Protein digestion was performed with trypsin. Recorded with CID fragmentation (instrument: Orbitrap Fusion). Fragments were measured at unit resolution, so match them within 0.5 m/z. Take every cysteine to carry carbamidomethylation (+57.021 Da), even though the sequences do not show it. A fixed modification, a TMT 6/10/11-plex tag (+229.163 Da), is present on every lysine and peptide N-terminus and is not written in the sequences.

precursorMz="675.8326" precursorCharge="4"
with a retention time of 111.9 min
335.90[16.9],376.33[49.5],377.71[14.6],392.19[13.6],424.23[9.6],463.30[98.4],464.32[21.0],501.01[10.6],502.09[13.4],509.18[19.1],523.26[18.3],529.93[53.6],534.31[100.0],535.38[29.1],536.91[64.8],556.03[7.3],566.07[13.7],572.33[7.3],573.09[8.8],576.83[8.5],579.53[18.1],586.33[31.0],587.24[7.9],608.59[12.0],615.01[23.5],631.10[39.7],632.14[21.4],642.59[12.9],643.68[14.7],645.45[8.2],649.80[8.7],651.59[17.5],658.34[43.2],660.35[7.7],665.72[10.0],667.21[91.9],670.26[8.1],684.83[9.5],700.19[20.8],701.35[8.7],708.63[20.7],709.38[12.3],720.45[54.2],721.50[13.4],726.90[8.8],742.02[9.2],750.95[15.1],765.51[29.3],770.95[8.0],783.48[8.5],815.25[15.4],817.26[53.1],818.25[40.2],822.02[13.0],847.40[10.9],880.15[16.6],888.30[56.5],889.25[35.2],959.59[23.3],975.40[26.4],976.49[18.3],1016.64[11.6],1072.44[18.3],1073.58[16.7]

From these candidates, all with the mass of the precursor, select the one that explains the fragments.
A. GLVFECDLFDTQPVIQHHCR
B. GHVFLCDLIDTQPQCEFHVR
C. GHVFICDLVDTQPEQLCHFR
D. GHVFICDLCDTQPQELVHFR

B
Matched b and y ions stand at 3 for A, 22 for B, 13 for C and 15 for D.

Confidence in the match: highly likely, 90%
Fragment ions: [(847.40, "y6"), (975.40, "y7 +Q"), (1072.44, "y8 +P"), (536.91, "y8²⁺"), (651.59, "y10²⁺ +TQ"), (822.02, "y13²⁺ +LID"), (959.59, "y15²⁺ +CD"), (726.90, "y17³⁺ +FL"), (424.23, "b2 +GH"), (523.26, "b3 +V"), (335.90, "b4²⁺ +F"), (783.48, "b5 +L"), (392.19, "b5²⁺"), (529.93, "b7²⁺ +CD"), (586.33, "b8²⁺ +L"), (750.95, "b11²⁺ +IDT"), (815.25, "b12²⁺ +Q"), (742.02, "b11-H2O²⁺"), (670.26, "b4 or y5-NH3"), (765.51, "y12²⁺ or b5-H2O"), (976.49, "y7 isotope")]